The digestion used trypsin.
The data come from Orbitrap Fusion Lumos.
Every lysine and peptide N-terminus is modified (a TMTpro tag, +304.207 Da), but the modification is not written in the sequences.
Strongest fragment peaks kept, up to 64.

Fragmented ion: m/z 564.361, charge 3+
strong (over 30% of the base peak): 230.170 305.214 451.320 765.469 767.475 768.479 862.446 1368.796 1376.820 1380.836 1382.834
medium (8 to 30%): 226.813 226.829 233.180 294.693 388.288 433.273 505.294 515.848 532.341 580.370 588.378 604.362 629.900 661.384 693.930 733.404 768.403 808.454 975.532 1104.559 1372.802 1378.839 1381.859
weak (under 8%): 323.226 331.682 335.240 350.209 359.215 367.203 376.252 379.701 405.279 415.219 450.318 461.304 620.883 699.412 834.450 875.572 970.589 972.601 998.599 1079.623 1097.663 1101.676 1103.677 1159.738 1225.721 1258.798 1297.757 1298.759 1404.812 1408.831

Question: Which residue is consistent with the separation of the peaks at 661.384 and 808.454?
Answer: Subtraction gives 147.070, which matches the residue mass of phenylalanine (F) (147.068).

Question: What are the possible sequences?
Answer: GADIFKK
Chance of being right: 85%
Other contenders: none

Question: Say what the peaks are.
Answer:
451.32	y1
305.21	cleaved tag
433.27	b2
661.38	b4
629.90	y5++
808.45	b5
515.85	y3++
620.88	b6++
405.28	a2
1258.80	y5
Likely co-fragmented peptide: AEVEELEHK/3 at m/z 564.65, with b2 505.29, y2 588.38, b3 604.36, b4 733.40, b5 862.45, b6 975.53